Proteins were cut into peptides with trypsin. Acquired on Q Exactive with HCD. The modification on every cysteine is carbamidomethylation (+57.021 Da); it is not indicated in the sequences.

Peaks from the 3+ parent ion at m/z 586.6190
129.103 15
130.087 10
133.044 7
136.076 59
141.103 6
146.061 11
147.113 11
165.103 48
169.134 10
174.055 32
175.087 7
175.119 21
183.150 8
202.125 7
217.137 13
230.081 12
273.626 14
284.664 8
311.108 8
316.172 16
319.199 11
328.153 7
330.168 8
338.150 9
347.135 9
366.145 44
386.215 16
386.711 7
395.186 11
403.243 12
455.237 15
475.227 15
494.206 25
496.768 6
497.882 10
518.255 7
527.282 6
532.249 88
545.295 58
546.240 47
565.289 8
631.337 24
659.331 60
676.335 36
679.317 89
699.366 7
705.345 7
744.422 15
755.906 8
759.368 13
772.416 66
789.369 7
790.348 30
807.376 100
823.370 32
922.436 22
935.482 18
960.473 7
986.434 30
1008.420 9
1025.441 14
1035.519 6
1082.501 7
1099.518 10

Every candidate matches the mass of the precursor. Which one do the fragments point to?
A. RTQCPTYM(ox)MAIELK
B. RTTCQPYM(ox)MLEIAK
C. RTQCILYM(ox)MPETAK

Chosen: C (RTQCILYM(ox)MPETAK). b and y ions matched to peaks: 4 for A, 1 for B and 14 for C.

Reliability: very high, 98%
Matched peaks:
y1 147.11
y3 319.20
y5 545.30
y6 676.34
y7 823.37
y8 986.43
y9 1099.52
b3 386.22
b4++ 273.63
b5 659.33
b5++ 330.17
b6 772.42
b6++ 386.71
b7 935.48
y1-H2O 129.10
y1-NH3 130.09
y5-H2O 527.28
y7-CH4SO 759.37
y8-CH4SO 922.44
y9-CH4SO 1035.52
a5 631.34
a6 744.42
parent-CH4SO+++ 565.29
int. PET 328.15
imm C(cam) 133.04
imm Y 136.08